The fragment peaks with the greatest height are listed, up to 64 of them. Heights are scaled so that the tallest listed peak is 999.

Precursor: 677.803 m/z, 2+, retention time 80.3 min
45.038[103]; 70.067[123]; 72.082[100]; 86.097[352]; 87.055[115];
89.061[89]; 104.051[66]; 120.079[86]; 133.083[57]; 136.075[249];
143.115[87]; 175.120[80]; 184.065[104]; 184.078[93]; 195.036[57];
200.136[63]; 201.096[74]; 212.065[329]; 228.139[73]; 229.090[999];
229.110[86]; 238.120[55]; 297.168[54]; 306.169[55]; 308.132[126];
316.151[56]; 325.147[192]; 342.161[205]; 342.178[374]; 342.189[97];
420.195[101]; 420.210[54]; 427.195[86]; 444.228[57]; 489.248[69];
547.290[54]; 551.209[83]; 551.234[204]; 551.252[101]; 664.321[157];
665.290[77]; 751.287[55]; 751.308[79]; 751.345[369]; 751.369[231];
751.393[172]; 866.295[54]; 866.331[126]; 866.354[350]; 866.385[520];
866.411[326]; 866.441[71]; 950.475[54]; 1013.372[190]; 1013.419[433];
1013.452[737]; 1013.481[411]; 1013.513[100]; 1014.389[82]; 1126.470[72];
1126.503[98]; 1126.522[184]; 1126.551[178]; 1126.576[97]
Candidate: NNLFDSLMNMR
Assignment confidence: 0.99
Modified residues: none
Chemical formula: C56H91N17O18S2
Matched intensity: 48%
Bond coverage: 9 of 10
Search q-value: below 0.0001
Source protein: Heat shock protein Hsp20 (Lreu_1307, A5VL40)
Protein positions: 9-19
Species: Limosilactobacillus reuteri
Ion assignments: y(1) (175.120), y(2) (306.169), y(3) (420.210), y(4) (551.234), y(5) (664.321), y(6) (751.369), y(7) (866.385), y(8) (1013.452), y(9) (1126.551), b(2) (229.090), b(3) (342.178), b(4) (489.248), b(2)-NH3 (212.065), b(3)-NH3 (325.147), a(1) (87.055), a(2) (201.096), int NL-CO (200.136), int NL (228.139), int DSL (316.151), immonium L/I (86.097), immonium M (104.051), immonium F (120.079)

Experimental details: Recorded for this sample: organism: Lactobacillus reuteri; strain: ATCC 23272; material: cell pellet; time: 60 h growth; medium: MRS broth, anaerobic. Digestion enzyme: trypsin. The mass spectrometer used for acquisition was TripleTOF 5600.